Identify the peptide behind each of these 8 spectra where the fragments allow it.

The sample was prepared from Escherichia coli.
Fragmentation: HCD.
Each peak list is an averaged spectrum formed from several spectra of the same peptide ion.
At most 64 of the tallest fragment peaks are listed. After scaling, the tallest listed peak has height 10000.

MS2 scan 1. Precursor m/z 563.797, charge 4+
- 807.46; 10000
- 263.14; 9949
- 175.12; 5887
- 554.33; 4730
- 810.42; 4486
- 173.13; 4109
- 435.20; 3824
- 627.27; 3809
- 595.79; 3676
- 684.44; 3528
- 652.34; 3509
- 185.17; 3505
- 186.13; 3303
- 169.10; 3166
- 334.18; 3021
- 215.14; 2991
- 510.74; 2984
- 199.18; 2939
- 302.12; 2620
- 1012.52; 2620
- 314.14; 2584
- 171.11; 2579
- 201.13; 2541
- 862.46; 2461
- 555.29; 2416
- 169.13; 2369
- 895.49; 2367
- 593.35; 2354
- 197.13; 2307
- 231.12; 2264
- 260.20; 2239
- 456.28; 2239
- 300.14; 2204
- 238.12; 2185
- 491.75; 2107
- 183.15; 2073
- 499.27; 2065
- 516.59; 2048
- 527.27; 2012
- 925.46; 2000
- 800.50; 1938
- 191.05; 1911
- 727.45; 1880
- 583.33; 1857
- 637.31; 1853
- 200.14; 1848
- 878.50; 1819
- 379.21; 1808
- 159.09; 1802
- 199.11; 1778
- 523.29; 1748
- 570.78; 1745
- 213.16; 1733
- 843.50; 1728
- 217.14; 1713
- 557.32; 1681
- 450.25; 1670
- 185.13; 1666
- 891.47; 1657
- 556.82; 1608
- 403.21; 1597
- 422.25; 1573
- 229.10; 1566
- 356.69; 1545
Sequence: ERM[+15.9949]GHIELASPTAHIWFLK (0.90)
Mods: oxidation on M3
Order not shown by the fragments: E1-H5, I6-E7, P11-A13, H14-I15, W16-F17, L18-K19
Peak identities:
  159.09 imm W
  260.20 y_2
  314.14 b_5(2+)
  422.25 y_6(2+)
  435.20 b_7(2+)
  491.75 b_8(2+)
  527.27 b_9(2+)
  556.82 y_9(2+)
  557.32 y_9(2+)+i
  570.78 b_10(2+)
  593.35 y_4
  627.27 b_5
  843.50 y_6

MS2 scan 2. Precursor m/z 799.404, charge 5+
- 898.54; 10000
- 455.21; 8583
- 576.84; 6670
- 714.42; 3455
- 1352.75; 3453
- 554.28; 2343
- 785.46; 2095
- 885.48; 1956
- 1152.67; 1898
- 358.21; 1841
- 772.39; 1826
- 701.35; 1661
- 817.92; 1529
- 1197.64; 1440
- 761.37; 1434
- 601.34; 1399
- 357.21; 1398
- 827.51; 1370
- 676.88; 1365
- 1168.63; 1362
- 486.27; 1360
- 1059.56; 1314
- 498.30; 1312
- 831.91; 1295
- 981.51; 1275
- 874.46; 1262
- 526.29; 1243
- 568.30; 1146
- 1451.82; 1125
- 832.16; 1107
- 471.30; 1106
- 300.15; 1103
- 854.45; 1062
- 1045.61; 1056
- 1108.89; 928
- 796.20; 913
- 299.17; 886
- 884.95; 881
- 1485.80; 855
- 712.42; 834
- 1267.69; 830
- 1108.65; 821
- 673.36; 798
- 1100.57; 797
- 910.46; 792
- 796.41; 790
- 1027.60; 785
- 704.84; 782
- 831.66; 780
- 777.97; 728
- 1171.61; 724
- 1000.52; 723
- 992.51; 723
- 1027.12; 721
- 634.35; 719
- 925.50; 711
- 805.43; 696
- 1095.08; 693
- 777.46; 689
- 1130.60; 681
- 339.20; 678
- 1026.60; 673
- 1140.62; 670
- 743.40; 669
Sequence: EKVAEIPELHAVSEFIHFAC[+57.0215]TSEDINNLSHALMLK (0.60); something else (0.40)
Peak identities:
  339.20 b_3-H2O
  357.21 b_3
  712.42 y_6
  831.91 b_15-NH3(2+)
  992.51 b_9-NH3
  1026.60 y_9
  1027.60 y_9+i
  1140.62 y_10

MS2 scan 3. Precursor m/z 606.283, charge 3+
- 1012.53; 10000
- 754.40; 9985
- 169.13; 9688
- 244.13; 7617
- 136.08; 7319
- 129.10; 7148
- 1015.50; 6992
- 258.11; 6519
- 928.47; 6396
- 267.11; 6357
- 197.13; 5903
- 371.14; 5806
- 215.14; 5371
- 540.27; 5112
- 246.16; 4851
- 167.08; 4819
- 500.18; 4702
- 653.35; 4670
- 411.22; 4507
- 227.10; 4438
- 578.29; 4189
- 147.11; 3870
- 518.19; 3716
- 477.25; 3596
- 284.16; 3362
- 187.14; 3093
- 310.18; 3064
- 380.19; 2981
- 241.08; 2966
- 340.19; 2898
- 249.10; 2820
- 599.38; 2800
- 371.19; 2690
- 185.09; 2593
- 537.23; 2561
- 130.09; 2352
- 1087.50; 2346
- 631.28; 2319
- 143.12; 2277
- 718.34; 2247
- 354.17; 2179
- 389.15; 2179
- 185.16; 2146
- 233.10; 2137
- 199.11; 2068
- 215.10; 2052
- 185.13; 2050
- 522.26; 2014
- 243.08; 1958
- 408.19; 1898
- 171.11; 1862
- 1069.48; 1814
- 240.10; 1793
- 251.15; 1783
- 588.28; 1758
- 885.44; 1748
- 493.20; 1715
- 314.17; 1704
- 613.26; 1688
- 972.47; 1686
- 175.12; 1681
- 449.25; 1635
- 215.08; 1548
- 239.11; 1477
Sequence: EMQEIVDSMTIETYK (0.98)
Mods: none
Order not shown by the fragments: E1-Q3
Peak identities:
  129.10 y_1-H2O
  130.09 y_1-NH3
  136.08 imm Y
  147.11 y_1
  233.10 a_2
  243.08 b_2-H2O
  310.18 y_2
  371.14 b_3-H2O
  371.19 QEI internal
  389.15 b_3
  411.22 y_3
  500.18 b_4-H2O
  518.19 b_4
  522.26 y_4-H2O
  540.27 y_4
  613.26 b_5-H2O
  631.28 b_5
  653.35 y_5
  754.40 y_6
  885.44 y_7
  972.47 y_8
  1069.48 y_9-H2O
  1087.50 y_9

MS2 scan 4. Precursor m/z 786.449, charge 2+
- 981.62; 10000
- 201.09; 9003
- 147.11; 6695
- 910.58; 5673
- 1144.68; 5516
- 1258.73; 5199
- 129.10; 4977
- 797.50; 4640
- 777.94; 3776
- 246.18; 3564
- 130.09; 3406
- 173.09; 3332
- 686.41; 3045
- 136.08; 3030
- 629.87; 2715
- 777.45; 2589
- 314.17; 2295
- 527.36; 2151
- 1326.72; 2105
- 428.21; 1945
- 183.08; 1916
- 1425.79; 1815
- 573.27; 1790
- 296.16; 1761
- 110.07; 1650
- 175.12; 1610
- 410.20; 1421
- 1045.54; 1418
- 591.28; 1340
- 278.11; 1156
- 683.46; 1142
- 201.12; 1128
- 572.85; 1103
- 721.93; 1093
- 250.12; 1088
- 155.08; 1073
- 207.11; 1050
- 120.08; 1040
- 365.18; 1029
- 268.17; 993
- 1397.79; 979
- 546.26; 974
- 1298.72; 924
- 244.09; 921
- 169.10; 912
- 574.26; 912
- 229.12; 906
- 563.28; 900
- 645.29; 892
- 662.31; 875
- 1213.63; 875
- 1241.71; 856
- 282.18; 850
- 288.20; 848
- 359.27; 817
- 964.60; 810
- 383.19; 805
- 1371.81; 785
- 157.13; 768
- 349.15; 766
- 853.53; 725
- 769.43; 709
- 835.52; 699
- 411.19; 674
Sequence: EALNYAINRPALVK (0.99)
Mods: none
Order not shown by the fragments: P10-A11
Peak identities:
  129.10 y_1-H2O
  130.09 y_1-NH3
  136.08 imm Y
  147.11 y_1
  169.10 PA internal
  173.09 a_2
  183.08 b_2-H2O
  201.09 b_2
  246.18 y_2
  250.12 NY-CO internal
  278.11 NY internal
  282.18 PAL internal
  296.16 b_3-H2O
  314.17 b_3
  349.15 NYA internal
  359.27 y_3
  410.20 b_4-H2O
  411.19 b_4-NH3
  428.21 b_4
  527.36 y_5
  563.28 b_10-NH3(2+)
  572.85 y_10(2+)
  573.27 b_5-H2O
  574.26 b_5-NH3
  591.28 b_5
  629.87 y_11(2+)
  645.29 b_6-NH3
  662.31 b_6
  683.46 y_6
  686.41 y_12(2+)
  721.93 y_13(2+)
  777.45 prec-H2O(2+)
  777.94 prec-NH3(2+)
  797.50 y_7
  910.58 y_8
  964.60 y_9-NH3
  981.62 y_9
  1045.54 b_9
  1144.68 y_10
  1213.63 b_11
  1241.71 y_11-NH3
  1258.73 y_11
  1298.72 a_12
  1326.72 b_12
  1371.81 y_12
  1397.79 a_13
  1425.79 b_13

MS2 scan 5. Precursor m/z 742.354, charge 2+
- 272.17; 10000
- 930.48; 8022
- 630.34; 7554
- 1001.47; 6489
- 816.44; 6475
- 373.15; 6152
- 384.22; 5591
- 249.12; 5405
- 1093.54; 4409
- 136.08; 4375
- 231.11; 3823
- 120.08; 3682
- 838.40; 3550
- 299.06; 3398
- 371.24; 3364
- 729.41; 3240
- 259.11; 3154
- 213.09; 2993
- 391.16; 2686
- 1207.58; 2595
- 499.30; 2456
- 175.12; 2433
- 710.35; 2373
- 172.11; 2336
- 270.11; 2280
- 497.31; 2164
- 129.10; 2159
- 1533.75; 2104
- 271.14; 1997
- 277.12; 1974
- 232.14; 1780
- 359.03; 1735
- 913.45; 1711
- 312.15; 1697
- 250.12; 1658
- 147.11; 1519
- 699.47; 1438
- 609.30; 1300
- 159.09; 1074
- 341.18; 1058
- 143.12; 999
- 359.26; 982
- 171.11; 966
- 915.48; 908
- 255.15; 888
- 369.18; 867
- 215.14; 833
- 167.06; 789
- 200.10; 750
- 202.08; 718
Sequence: EFNYNSVMQVPR (0.99)
Mods: none
Order not shown by the fragments: E1-F2
Peak identities:
  120.08 imm F
  136.08 imm Y
  175.12 y_1
  202.08 NS internal
  231.11 VM internal
  249.12 a_2
  255.15 y_2-NH3
  259.11 b_2-H2O
  272.17 y_2
  277.12 b_2
  371.24 y_3
  373.15 b_3-H2O
  391.16 b_3
  499.30 y_4
  630.34 y_5
  729.41 y_6
  816.44 y_7
  913.45 y_8-NH3
  930.48 y_8
  1093.54 y_9
  1207.58 y_10

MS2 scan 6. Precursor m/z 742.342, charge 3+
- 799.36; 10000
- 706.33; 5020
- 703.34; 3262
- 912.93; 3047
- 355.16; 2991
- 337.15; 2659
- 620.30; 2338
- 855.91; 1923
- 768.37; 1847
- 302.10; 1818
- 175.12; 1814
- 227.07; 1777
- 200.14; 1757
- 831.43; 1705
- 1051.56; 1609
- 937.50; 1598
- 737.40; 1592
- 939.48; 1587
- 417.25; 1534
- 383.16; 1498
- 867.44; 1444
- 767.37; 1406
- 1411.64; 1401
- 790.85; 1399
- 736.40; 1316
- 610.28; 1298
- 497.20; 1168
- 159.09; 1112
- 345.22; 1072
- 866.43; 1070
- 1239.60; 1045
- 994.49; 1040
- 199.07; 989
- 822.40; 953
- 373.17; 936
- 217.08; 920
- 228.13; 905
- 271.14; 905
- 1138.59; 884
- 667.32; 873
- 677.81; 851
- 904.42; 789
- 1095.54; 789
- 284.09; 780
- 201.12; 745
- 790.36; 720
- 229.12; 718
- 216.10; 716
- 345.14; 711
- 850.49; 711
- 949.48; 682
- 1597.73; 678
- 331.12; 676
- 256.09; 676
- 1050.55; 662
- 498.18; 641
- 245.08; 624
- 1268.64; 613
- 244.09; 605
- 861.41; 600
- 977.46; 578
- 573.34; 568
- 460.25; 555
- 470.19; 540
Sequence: EDGVNIWGDGSTYKGNDIER (0.99)
Mods: none
Order not shown by the fragments: E1-D2, G10-S11, N16-D17, I18-E19
Peak identities:
  159.09 imm W
  175.12 y_1
  200.14 NI-CO internal
  201.12 DI-CO internal
  217.08 a_2
  227.07 b_2-H2O
  228.13 NI internal
  229.12 DI internal
  245.08 b_2
  271.14 GVN internal
  284.09 b_3-H2O
  302.10 b_3
  383.16 b_4-H2O
  417.25 y_3
  497.20 b_5-H2O
  498.18 b_5-NH3
  610.28 b_6-H2O
  620.30 y_11(2+)
  677.81 y_12(2+)
  703.34 y_6
  706.33 y_13(2+)
  790.36 b_15(2+)
  790.85 y_14-NH3(2+)
  799.36 y_14(2+)
  831.43 y_7
  855.91 y_15(2+)
  904.42 y_16-NH3(2+)
  912.93 y_16(2+)
  977.46 y_8-NH3
  994.49 y_8
  1095.54 y_9
  1239.60 y_11
  1411.64 y_13
  1597.73 y_14

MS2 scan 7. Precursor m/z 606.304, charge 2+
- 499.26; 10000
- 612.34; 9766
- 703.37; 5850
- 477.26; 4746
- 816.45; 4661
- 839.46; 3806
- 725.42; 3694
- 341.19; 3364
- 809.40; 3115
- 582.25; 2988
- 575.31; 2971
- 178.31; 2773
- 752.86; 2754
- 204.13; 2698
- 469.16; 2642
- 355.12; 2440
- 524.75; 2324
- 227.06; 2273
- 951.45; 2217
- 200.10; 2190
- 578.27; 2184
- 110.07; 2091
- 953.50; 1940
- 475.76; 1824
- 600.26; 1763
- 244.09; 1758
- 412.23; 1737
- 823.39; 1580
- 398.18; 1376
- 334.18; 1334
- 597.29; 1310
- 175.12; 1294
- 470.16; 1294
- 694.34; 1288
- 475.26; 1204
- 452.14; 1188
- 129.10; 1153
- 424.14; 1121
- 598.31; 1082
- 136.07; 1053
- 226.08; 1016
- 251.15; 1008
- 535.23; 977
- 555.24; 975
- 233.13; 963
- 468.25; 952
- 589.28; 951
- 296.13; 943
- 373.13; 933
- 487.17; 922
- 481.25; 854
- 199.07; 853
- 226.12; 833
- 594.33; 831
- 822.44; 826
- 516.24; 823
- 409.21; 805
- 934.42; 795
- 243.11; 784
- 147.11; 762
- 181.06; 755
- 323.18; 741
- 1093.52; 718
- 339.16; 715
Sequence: EDQNLISAHGK (0.99)
Mods: none
Order not shown by the fragments: E1-Q3
Peak identities:
  110.07 imm H
  129.10 y_1-H2O
  147.11 y_1
  204.13 y_2
  227.06 b_2-H2O
  243.11 QN internal
  244.09 DQ internal
  296.13 SAH internal
  323.18 y_3-H2O
  341.19 y_3
  355.12 b_3-H2O
  373.13 b_3
  409.21 ISAH internal
  412.23 y_4
  469.16 b_4-H2O
  475.26 y_9-H2O(2+)
  475.76 y_9-NH3(2+)
  481.25 y_5-H2O
  487.17 b_4
  499.26 y_5
  582.25 b_5-H2O
  594.33 y_6-H2O
  597.29 prec-H2O(2+)
  600.26 b_5
  612.34 y_6
  725.42 y_7
  822.44 y_8-NH3
  839.46 y_8

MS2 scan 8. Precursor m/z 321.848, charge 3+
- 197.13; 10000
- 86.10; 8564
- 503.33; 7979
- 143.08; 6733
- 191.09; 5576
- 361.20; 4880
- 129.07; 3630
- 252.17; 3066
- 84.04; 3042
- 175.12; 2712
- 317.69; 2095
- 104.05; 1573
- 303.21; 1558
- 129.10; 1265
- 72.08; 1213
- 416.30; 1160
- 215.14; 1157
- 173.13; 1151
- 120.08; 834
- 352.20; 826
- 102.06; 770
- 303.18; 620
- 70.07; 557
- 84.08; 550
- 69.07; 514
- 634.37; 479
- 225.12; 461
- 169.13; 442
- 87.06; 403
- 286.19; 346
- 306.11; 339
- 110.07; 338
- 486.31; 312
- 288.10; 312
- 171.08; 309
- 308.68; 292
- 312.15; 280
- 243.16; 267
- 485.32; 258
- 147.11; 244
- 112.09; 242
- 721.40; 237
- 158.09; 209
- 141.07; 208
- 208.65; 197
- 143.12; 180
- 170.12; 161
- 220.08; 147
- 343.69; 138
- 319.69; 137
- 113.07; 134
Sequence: EISMSIKR (0.99)
Mods: none
Order not shown by the fragments: E1-I2
Peak identities:
  84.04 imm E-H2O
  84.08 imm K-NH3
  86.10 imm L/I
  102.06 a_1
  104.05 imm M
  112.09 imm R-NH3
  158.09 y_1-NH3
  175.12 y_1
  208.65 y_3(2+)
  215.14 a_2
  225.12 b_2-H2O
  243.16 y_4-H2O(2+)
  252.17 y_4(2+)
  286.19 y_2-NH3
  288.10 SMS-H2O internal
  303.21 y_2
  306.11 SMS internal
  308.68 y_5-H2O(2+)
  312.15 b_3-H2O
  317.69 y_5(2+)
  352.20 y_6-H2O(2+)
  361.20 y_6(2+)
  416.30 y_3
  485.32 y_4-H2O
  486.31 y_4-NH3
  503.33 y_4
  634.37 y_5
  721.40 y_6